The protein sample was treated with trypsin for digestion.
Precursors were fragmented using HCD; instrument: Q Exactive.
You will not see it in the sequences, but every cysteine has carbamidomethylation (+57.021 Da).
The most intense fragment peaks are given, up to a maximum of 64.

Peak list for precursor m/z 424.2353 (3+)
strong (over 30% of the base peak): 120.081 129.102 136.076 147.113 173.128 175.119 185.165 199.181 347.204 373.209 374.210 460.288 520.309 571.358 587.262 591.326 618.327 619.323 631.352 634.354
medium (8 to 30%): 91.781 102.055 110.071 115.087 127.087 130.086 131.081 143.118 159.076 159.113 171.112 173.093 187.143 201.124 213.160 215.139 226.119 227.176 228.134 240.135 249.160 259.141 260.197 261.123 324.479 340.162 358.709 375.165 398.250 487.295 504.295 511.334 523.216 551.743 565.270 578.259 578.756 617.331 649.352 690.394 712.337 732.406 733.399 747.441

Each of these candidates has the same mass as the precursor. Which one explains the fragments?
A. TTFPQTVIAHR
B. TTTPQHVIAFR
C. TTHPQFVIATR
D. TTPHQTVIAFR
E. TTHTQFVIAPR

Answer: C

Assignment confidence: very strong
Assignments:
y1	175.119
y3	347.204
y4	460.288
b3	340.162
b5	565.270
b6	712.337
y2-NH3	259.141
imm H	110.071
imm F	120.081